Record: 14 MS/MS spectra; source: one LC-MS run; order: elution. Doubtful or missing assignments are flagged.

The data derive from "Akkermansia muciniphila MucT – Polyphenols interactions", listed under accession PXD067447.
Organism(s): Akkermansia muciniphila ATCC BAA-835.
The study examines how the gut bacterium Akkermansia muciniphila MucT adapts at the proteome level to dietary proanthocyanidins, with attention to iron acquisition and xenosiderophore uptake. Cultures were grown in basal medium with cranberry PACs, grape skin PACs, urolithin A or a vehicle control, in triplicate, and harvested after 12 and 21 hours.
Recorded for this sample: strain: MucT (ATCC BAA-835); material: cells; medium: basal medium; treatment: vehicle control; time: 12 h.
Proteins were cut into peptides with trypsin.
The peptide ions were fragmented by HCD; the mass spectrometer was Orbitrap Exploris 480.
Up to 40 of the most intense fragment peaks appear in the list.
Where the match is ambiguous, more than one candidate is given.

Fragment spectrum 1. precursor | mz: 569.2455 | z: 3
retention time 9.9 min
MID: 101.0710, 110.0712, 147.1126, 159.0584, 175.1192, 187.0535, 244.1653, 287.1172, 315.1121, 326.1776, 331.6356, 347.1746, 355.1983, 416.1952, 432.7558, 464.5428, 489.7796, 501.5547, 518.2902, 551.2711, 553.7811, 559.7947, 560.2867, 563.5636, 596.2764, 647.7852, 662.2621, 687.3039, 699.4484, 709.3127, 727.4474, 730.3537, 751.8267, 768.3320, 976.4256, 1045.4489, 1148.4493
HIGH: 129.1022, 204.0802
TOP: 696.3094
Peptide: (+26.02)-CGQPCSKGEKPCDCPK
Conf.: highly likely
Theoretical neutral mass: 1704.7092 Da; Precursor error: +3.2 ppm; Cleavages seen: 9 of 15; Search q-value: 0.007
Identified fragments: 101.0710 -> Imm-Q, 129.1022 -> y1-18, 147.1126 -> y1, 159.0584 -> a2, 187.0535 -> b2, 244.1653 -> y2, 287.1172 -> a3, 315.1121 -> b3, 331.6356 -> y6(2+), 347.1746 -> y3, 355.1983 -> EKP internal, 416.1952 -> PCSK internal, 464.5428 -> y13(3+), 563.5636 -> prec-17(3+), 596.2764 -> y11(2+), 647.7852 -> y12(2+), 662.2621 -> y6, 687.3039 -> y13-18(2+), 696.3094 -> y13(2+), 751.8267 -> y14-17(2+), 976.4256 -> y9

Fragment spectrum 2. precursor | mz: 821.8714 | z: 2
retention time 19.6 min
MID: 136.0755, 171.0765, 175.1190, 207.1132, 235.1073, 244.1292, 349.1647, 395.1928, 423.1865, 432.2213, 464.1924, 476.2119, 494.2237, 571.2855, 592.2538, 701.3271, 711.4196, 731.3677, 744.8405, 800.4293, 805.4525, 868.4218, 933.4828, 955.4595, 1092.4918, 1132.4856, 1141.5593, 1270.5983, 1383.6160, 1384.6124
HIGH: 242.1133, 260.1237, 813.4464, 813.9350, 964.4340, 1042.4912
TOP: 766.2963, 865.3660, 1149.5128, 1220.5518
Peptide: STAYAGQVVC(+71.04)QDACR
Conf.: highly likely
Molecular formula: C66H107N21O24S2; Theoretical neutral mass: 1641.7239 Da; Precursor error: +2.6 ppm; Cleavages seen: 11 of 14; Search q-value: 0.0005
Identified fragments: 136.0755 -> Imm-Y, 171.0765 -> b2-18, 175.1190 -> y1, 207.1132 -> AY-28 internal, 235.1073 -> AY internal, 242.1133 -> b3-18, 260.1237 -> b3, 349.1647 -> y3, 395.1928 -> a4, 423.1865 -> b4, 464.1924 -> y4, 476.2119 -> b5-18, 494.2237 -> b5, 592.2538 -> y5, 766.2963 -> y6, 865.3660 -> y7, 964.4340 -> y8, 1092.4918 -> y9, 1132.4856 -> y10-17, 1149.5128 -> y10, 1220.5518 -> y11, 1383.6160 -> y12, 1384.6124 -> y12 isotope

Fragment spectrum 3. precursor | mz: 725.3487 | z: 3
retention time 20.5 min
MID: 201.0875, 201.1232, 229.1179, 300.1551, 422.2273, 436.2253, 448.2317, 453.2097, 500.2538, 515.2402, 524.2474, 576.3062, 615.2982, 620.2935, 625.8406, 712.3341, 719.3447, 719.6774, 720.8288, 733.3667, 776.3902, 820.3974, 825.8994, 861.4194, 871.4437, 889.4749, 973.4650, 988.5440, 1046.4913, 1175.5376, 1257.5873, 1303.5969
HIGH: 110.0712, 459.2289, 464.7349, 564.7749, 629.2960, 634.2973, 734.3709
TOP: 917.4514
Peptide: DLSHAPLHGAEEPSVGEVC(+71.04)R
Conf.: more likely than not
Identified fragments: 110.0712 -> Imm-H, 201.0875 -> AE internal, 201.1232 -> a2, 229.1179 -> b2, 436.2253 -> b8(2+), 448.2317 -> y3, 453.2097 -> b4, 459.2289 -> y8(2+), 464.7349 -> b9(2+), 500.2538 -> b10(2+), 515.2402 -> y9-17(2+), 524.2474 -> b5, 564.7749 -> b11(2+), 620.2935 -> b12-18(2+), 629.2960 -> b12(2+), 634.2973 -> y5, 712.3341 -> b14-18(2+), 719.3447 -> prec-18(3+), 719.6774 -> prec-17(3+), 720.8288 -> y13(2+), 733.3667 -> y6, 820.3974 -> y7, 825.8994 -> y15(2+), 861.4194 -> y16(2+), 871.4437 -> b8, 917.4514 -> y8, 973.4650 -> y18(2+), 1046.4913 -> y9, 1175.5376 -> y10, 1257.5873 -> b12, 1303.5969 -> y12

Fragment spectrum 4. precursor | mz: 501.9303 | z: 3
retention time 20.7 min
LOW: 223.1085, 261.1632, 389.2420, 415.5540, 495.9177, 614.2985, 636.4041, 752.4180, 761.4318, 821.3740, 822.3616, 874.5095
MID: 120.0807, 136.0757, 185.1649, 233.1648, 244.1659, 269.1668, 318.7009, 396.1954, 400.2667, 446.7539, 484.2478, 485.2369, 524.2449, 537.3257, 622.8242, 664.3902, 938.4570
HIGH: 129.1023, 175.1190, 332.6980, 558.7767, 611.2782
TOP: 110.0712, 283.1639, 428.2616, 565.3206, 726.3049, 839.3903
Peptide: RGTLHVLDSSFDR picked at isotope +1
Conf.: almost certain
Molecular formula: C64H103N21O21; Theoretical neutral mass: 1501.7637 Da; Cleavages seen: 7 of 12; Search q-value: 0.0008
Identified fragments: 110.0712 -> Imm-H, 120.0807 -> Imm-F, 175.1190 -> y1, 283.1639 -> b5(2+), 332.6980 -> b6(2+), 389.2420 -> b7(2+), 400.2667 -> a4, 428.2616 -> b4, 446.7539 -> b8(2+), 495.9177 -> prec-17(3+), 524.2449 -> y4, 537.3257 -> a5, 565.3206 -> b5, 611.2782 -> y5, 664.3902 -> b6, 726.3049 -> y6, 821.3740 -> y7-18, 822.3616 -> y7-17, 839.3903 -> y7, 938.4570 -> y8

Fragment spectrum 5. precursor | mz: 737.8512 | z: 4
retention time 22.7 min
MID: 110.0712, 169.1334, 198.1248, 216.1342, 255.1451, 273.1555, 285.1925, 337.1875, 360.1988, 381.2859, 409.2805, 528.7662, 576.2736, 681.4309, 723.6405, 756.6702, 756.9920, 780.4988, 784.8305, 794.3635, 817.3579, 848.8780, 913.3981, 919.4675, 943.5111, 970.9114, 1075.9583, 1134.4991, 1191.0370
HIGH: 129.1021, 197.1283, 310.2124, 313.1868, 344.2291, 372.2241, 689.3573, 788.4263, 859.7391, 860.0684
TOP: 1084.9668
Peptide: no reliable match

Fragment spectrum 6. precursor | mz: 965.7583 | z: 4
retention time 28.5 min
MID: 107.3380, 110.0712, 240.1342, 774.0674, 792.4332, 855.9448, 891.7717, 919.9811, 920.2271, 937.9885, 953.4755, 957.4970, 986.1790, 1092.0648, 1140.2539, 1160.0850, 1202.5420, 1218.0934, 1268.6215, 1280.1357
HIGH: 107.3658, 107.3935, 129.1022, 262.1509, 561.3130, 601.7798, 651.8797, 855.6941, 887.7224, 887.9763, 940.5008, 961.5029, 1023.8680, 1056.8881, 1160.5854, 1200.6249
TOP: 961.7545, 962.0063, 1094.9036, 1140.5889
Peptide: LAEKHNVLVALHTDHC(+71.04)QPEHVDTFLRPLIAESR
Conf.: less likely
Identified fragments: 110.0712 -> Imm-H, 262.1509 -> y2, 561.3130 -> b5-18, 651.8797 -> y11(2+), 792.4332 -> b7, 940.5008 -> y16(2+), 961.5029 -> prec-17(4+), 961.7545 -> prec-17(4+) isotope, 962.0063 -> prec-17(4+) 2nd isotope, 1140.2539 -> y29(3+), 1160.0850 -> y19(2+), 1160.5854 -> y19(2+) isotope

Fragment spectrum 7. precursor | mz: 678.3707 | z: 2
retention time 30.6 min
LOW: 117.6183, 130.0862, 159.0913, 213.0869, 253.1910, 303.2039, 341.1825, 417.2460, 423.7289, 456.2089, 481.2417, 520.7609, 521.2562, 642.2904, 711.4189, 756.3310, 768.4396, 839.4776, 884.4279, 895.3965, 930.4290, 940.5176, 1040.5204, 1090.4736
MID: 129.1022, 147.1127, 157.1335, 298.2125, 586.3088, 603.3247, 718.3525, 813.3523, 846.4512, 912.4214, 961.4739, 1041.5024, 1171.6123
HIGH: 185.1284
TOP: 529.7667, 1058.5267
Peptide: ALIPDKDWNGVK
Conf.: almost certain
Molecular formula: C62H98N16O18; Theoretical neutral mass: 1354.7245 Da; Precursor error: +1.7 ppm; Cleavages seen: 9 of 11; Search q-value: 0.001
Identified fragments: 129.1022 -> y1-18, 130.0862 -> y1-17, 147.1127 -> y1, 157.1335 -> a2, 159.0913 -> Imm-W, 185.1284 -> b2, 213.0869 -> PD internal, 298.2125 -> b3, 303.2039 -> y3, 341.1825 -> PDK internal, 417.2460 -> y4, 423.7289 -> y7(2+), 456.2089 -> PDKD internal, 481.2417 -> y8(2+), 520.7609 -> y9-18(2+), 521.2562 -> y9-17(2+), 529.7667 -> y9(2+), 586.3088 -> y10(2+), 603.3247 -> y5, 642.2904 -> PDKDW internal, 718.3525 -> y6, 756.3310 -> PDKDWN internal, 846.4512 -> y7, 961.4739 -> y8, 1040.5204 -> y9-18, 1041.5024 -> y9-17, 1058.5267 -> y9, 1171.6123 -> y10

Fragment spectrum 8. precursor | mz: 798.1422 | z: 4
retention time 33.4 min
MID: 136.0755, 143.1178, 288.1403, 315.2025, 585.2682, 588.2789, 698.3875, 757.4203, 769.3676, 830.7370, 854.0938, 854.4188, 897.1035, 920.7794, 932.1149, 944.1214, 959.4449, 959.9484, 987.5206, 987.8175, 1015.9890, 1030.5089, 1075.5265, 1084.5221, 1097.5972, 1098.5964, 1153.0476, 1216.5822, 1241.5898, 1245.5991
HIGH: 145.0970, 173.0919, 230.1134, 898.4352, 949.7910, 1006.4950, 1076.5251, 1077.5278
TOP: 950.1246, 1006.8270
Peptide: TAGLSAEAALHHLLFTHEDVGRYDTC(+71.04)YK
Conf.: less likely
Identified fragments: 136.0755 -> Imm-Y, 145.0970 -> a2, 173.0919 -> b2, 230.1134 -> b3, 585.2682 -> y4, 588.2789 -> y9(2+), 854.0938 -> y21(3+), 897.1035 -> y22(3+), 920.7794 -> y23(3+), 949.7910 -> y24(3+), 950.1246 -> y24(3+) isotope, 959.4449 -> y15(2+), 959.9484 -> y15(2+) isotope, 1006.4950 -> y26(3+), 1006.8270 -> y26(3+) isotope, 1015.9890 -> y16(2+), 1075.5265 -> y17-18(2+), 1084.5221 -> y17(2+), 1153.0476 -> y18(2+)

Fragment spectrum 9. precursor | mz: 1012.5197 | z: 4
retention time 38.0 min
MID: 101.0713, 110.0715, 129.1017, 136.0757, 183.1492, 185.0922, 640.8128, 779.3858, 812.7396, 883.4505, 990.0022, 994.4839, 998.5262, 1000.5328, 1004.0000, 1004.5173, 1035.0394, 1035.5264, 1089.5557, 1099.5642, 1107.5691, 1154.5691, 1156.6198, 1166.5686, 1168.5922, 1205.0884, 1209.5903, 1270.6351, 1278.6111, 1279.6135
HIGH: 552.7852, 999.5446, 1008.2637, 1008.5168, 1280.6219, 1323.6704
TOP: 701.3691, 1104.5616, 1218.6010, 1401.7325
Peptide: ETSLSPEHLIYPVFVHEGTGNQPIPSLPGC(+71.04)TRWSVK
Conf.: less likely
Identified fragments: 101.0713 -> Imm-Q, 110.0715 -> Imm-H, 129.1017 -> y1-18, 136.0757 -> Imm-Y, 185.0922 -> SP internal, 552.7852 -> y9(2+), 701.3691 -> y12(2+), 812.7396 -> b22(3+), 990.0022 -> b17(2+), 994.4839 -> b9, 1008.2637 -> prec-17(4+), 1008.5168 -> prec-17(4+) isotope, 1035.0394 -> y19(2+), 1089.5557 -> b10-18, 1099.5642 -> y20(2+), 1104.5616 -> y9, 1107.5691 -> b10, 1154.5691 -> b21(2+), 1209.5903 -> b22-18(2+), 1218.6010 -> b22(2+), 1270.6351 -> b11, 1323.6704 -> b24(2+), 1401.7325 -> y12

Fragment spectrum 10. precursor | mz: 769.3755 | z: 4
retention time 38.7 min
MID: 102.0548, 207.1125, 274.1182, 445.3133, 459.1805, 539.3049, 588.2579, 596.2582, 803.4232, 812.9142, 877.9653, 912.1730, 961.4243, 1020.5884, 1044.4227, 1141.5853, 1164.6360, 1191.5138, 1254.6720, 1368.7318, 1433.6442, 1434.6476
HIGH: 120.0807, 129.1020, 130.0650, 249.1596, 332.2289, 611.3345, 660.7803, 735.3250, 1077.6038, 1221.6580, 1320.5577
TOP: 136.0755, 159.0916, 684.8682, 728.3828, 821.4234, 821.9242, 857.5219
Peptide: YIC(+71.04)HFPETEEIWSFGSGYGGNALLGKK
Conf.: more likely than not
Identified fragments: 102.0548 -> Imm-E, 120.0807 -> Imm-F, 129.1020 -> y1-18, 136.0755 -> Imm-Y, 159.0916 -> Imm-W, 249.1596 -> a2, 274.1182 -> WS internal, 332.2289 -> y3, 445.3133 -> y4, 459.1805 -> C(+71.04)HF internal, 539.3049 -> y11(2+), 588.2579 -> b4, 596.2582 -> b9(2+), 611.3345 -> y13(2+), 660.7803 -> b10(2+), 684.8682 -> y14(2+), 728.3828 -> y15(2+), 735.3250 -> b5, 812.9142 -> y16-17(2+), 821.4234 -> y16(2+), 821.9242 -> y16(2+) isotope, 857.5219 -> y9, 877.9653 -> y17(2+), 961.4243 -> b7, 1020.5884 -> y10, 1077.6038 -> y11, 1164.6360 -> y12, 1191.5138 -> b9, 1221.6580 -> y13, 1320.5577 -> b10, 1368.7318 -> y14, 1433.6442 -> b11, 1434.6476 -> b11 isotope

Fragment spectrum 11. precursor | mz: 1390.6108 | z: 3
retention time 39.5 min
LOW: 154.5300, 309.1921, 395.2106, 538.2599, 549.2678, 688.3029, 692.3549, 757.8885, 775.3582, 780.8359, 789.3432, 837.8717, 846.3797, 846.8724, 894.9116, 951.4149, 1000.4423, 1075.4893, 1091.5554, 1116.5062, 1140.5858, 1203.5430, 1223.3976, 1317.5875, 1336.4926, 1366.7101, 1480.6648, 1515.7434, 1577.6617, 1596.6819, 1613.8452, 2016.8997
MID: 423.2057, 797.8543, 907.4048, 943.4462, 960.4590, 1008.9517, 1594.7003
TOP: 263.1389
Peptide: SNNYGQSRPAQNYNPPPMPPTNQPSNDFGDM(+15.99)DDEIPF picked at isotope +2
Conf.: more likely than not
Close rivals: SNNYGQSRPAQNYNPPPMPPTN(+0.98)QPSNDFGDM(+15.99)DDEIPF picked at isotope +1 [less likely]; SNNYGQSRPAQNYNPPPMPPTNQPSN(+0.98)DFGDM(+15.99)DDEIPF picked at isotope +1 [less likely]
Identified fragments, taking the likeliest candidate: 263.1389 -> y2, 423.2057 -> PPPM internal, 538.2599 -> b10(2+), 688.3029 -> PAQNYN internal, 789.3432 -> b14-17(2+), 797.8543 -> b14(2+), 837.8717 -> b15-17(2+), 846.3797 -> b15(2+), 894.9116 -> b16(2+), 907.4048 -> b8, 943.4462 -> b17(2+), 1000.4423 -> b18-17(2+), 1008.9517 -> b18(2+), 1075.4893 -> b10, 1203.5430 -> b11, 1317.5875 -> b12, 1480.6648 -> b13, 1577.6617 -> b14-17, 1594.7003 -> b14, 2016.8997 -> b18

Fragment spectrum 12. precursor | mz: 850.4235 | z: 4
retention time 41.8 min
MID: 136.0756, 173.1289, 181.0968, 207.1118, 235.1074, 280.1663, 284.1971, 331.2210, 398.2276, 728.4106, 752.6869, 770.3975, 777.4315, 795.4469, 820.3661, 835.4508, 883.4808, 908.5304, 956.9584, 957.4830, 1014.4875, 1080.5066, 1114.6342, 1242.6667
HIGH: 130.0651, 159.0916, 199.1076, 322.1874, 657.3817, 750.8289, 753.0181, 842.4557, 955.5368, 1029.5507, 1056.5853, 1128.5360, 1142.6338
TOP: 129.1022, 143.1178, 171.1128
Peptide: YAPVRNLSQLPMDGGWTYGEVLDKAAAGDFR picked at isotope +1
Conf.: about even
Identified fragments: 136.0756 -> Imm-Y, 159.0916 -> Imm-W, 207.1118 -> a2, 235.1074 -> b2, 322.1874 -> y2, 752.6869 -> y21(3+), 753.0181 -> y21(3+) isotope, 835.4508 -> y8, 883.4808 -> b8-18, 956.9584 -> y18(2+), 1014.4875 -> y19(2+), 1029.5507 -> b9, 1114.6342 -> a10, 1128.5360 -> y21(2+), 1142.6338 -> b10

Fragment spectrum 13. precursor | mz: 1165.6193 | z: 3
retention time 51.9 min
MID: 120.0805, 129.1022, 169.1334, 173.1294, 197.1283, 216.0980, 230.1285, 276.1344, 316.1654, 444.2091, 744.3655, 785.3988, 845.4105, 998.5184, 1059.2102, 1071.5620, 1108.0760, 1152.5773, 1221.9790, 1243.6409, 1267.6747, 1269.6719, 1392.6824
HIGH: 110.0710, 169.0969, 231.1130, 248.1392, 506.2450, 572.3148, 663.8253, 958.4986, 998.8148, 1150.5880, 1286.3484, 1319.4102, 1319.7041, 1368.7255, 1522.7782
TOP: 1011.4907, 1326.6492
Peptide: SIADALVGLGQKGLLIDTQGNWGN(+0.98)ILTGDPAAASR picked at isotope +1
Conf.: about even
Identified fragments: 173.1294 -> a2, 316.1654 -> y3-17, 572.3148 -> y6, 744.3655 -> y8, 845.4105 -> y9, 958.4986 -> y10, 1243.6409 -> y13

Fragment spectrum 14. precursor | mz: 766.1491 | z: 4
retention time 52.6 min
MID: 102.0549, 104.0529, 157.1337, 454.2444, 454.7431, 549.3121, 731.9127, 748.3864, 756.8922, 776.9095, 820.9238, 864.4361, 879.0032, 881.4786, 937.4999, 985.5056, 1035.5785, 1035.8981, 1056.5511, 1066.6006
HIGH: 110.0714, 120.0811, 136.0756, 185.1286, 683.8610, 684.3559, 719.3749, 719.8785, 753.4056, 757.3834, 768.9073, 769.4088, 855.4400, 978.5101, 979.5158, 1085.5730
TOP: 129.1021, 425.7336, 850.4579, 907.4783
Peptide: ALAQQVADRIGQDAVCSLEIAGPGFINFR picked at isotope +2
Conf.: highly likely
Molecular formula: C134H215N39O41S; Theoretical neutral mass: 3058.5658 Da; Cleavages seen: 10 of 28; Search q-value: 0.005
Identified fragments: 102.0549 -> Imm-E, 120.0811 -> Imm-F, 157.1337 -> a2, 185.1286 -> b2, 425.7336 -> y7(2+), 454.2444 -> y8(2+), 454.7431 -> y8(2+) isotope, 549.3121 -> y4, 683.8610 -> b13(2+), 719.3749 -> b14(2+), 719.8785 -> b14(2+) isotope, 753.4056 -> y6, 768.9073 -> b15(2+), 769.4088 -> b15(2+) isotope, 850.4579 -> y7, 907.4783 -> y8, 978.5101 -> y9, 979.5158 -> y9 isotope, 1066.6006 -> b10